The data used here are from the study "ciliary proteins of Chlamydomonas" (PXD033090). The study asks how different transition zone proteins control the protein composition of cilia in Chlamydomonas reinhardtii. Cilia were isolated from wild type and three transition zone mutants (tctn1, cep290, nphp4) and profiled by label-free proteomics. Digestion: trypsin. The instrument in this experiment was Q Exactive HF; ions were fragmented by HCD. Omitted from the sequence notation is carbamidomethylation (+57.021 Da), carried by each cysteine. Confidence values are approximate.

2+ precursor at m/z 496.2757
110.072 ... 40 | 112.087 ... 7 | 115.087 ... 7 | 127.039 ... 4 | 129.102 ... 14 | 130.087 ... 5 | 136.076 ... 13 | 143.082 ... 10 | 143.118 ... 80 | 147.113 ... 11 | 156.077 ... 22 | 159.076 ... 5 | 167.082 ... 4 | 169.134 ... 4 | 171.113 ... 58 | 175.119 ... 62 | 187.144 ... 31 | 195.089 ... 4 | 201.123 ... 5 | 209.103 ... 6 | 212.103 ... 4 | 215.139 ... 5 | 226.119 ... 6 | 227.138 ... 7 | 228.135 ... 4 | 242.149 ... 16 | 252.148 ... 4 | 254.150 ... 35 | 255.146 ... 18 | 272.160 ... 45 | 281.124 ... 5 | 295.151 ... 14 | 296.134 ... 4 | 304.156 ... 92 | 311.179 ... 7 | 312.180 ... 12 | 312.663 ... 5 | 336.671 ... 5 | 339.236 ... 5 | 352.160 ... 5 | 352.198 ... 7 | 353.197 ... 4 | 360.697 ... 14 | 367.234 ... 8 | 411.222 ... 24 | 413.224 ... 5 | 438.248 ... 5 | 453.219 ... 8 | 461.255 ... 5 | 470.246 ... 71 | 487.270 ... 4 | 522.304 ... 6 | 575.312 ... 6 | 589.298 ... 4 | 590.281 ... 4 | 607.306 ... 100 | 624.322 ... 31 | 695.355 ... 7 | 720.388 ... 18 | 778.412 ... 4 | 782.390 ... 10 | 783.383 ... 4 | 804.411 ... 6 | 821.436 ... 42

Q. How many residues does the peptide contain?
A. It contains 9 residues.

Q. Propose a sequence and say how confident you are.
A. AVTIHGTHR
Assignment confidence: very high
Other possibilities: none close

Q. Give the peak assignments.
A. immonium H at 110.072; immonium R-NH3 at 112.087; a2 at 143.118; int GT at 159.076; b2 at 171.113; y1 at 175.119; int TI-CO at 187.144; int HG at 195.089; int VT at 201.123; int TI at 215.139; b3-H2O at 254.150; b3 at 272.160; y2-NH3 at 295.151; int HGT at 296.134; y5++ at 304.156; y2 at 312.180; int TIH at 352.198; y6++ at 360.697; b4-H2O at 367.234; y7++ at 411.222; y3 at 413.224; y4-NH3 at 453.219; y4 at 470.246; prec-H2O++ at 487.270; b5 at 522.304; y5-H2O at 589.298; y5-NH3 at 590.281; y5 at 607.306; y6 at 720.388; y7-NH3 at 804.411; y7 at 821.436
Looks chimeric with: GGPSAPQSHR (2+, m/z 497.25): b3 at 212.103; y5 at 624.322; y6 at 695.355; y7 at 782.390